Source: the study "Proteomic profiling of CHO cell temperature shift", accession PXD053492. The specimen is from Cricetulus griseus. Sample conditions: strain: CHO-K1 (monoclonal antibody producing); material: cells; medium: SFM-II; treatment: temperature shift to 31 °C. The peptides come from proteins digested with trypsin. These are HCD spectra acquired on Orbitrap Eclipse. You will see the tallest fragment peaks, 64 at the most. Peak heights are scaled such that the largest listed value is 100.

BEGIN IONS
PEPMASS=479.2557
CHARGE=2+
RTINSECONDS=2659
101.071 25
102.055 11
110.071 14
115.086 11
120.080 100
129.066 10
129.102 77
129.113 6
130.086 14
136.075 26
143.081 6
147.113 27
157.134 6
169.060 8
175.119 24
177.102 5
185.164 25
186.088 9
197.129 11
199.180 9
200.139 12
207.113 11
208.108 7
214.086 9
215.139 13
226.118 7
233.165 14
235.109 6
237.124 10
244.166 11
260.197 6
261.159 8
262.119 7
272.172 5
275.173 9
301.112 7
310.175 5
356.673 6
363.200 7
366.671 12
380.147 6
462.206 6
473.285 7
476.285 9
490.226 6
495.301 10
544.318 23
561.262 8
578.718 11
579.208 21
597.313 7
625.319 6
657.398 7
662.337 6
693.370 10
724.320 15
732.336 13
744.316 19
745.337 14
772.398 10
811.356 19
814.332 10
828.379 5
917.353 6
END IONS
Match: GDQIAQLGR (confidence 90%)
Chemical formula: C39H68N14O14
Theoretical neutral mass: 956.5039 Da
Explained intensity: 12%
Bonds covered: 4 of 8
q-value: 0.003
Residues whose order the peaks leave open: G1-Q3, Q6-G8
Fragment matches: 175.119 y1, 473.285 y4, 544.318 y5, 657.398 y6, 301.112 b3, 101.071 immonium Q, 129.113 immonium R